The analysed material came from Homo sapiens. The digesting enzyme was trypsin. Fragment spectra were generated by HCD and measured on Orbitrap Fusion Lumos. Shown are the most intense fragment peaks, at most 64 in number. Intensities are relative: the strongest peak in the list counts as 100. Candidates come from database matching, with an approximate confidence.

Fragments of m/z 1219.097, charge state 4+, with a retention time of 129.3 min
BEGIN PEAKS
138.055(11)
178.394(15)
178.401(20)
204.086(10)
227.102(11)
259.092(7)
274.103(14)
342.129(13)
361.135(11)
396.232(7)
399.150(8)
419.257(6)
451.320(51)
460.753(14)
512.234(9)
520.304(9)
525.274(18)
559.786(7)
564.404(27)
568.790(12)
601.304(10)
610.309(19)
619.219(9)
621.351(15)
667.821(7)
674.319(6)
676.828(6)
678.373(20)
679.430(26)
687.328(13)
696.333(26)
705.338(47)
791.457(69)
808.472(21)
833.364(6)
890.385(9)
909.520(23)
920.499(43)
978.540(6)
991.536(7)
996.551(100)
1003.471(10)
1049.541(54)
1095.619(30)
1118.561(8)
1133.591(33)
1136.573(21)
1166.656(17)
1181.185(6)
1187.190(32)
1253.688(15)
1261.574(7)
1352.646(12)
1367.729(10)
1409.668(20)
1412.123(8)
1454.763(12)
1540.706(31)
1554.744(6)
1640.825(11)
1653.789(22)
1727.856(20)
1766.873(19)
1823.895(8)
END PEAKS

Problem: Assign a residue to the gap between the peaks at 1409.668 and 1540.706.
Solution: Gap of 131.038 observed, consistent with residue mass 131.040 for methionine (M).

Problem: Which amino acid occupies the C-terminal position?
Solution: Lysine, K.

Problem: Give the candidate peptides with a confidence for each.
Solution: {"[+304.2071]-NTTGIEESTDGMILGPEDLSYQIYDVSGESNSAVSTEDLK[+304.2071]": 0.99}

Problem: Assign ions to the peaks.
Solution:
451.320 y1
564.404 y2
679.430 y3
808.472 y4
909.520 y5
996.551 y6
1095.619 y7
1166.656 y8
1253.688 y9
1367.729 y10
1454.763 y11
1640.825 y13
1727.856 y14
419.257 b1
520.304 b2
621.351 b3
678.373 b4
791.457 b5
920.499 b6
1049.541 b7
1136.573 b8
1352.646 b10
1409.668 b11
1540.706 b12
1653.789 b13
1766.873 b14
1823.895 b15
978.540 y6-H2O
1118.561 b8-H2O
227.102 PE internal
259.092 EE internal
274.103 TDG internal
342.129 PED internal
361.135 STDG internal
399.150 GPED internal